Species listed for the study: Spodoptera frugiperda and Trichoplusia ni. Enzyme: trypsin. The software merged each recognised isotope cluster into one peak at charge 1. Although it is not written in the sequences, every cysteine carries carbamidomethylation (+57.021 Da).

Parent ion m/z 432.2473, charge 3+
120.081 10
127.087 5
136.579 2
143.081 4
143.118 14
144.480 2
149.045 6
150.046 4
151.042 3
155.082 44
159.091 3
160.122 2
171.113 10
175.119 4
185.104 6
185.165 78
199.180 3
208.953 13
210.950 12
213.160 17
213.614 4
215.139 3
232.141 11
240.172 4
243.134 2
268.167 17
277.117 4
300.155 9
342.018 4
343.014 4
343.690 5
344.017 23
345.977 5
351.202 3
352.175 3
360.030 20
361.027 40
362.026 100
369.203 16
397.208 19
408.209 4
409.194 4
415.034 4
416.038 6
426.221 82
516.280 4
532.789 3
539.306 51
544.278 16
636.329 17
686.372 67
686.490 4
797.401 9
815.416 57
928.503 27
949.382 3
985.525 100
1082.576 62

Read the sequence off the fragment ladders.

The 3+ precursor at m/z 432.2473 corresponds to a neutral mass of 1293.720 Da.

y series, reading in from the C-terminus, initial value water plus a proton (19.018):
y1 175.119: +156.101 = R
y2 232.141: +57.022 = G
y3 369.203: +137.062 = H
y4 426.221: +57.018 = G
y5 539.306: +113.085 = L/I
y6 686.372: +147.066 = F
y7 815.416: +129.044 = E
y8 928.503: +113.087 = L/I
y9 985.525: +57.022 = G
y10 1082.576: +97.051 = P
Step from the final y ion to the whole peptide (MH+): 212.15 = a gap consistent with L/I + V

Partial sequence: <gap 212.15>PGLEFLGHGR. I and L are not distinguished.

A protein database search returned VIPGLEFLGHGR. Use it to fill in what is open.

- VI: calculated 212.152, observed 212.15
Calculated mass 1293.719 Da; observed 1293.720 Da.

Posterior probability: 99%
Identified fragments:
  175.119 y1
  232.141 y2
  369.203 y3
  185.104 y3++
  426.221 y4
  213.614 y4++
  539.306 y5
  686.372 y6
  343.690 y6++
  815.416 y7
  408.209 y7++
  928.503 y8
  985.525 y9
  1082.576 y10
  213.160 b2
  352.175 y3-NH3
  409.194 y4-NH3
  797.401 y7-H2O
  532.789 y10-H2O++
  185.165 a2
  127.087 int. PG-CO
  143.118 int. GL-CO
  155.082 int. PG
  171.113 int. GL
  215.139 int. LE-CO
  243.134 int. LE
  268.167 int. IPG
  277.117 int. EF
  300.155 int. GLE
  397.208 int. PGLE
  544.278 int. PGLEF
  120.081 immonium F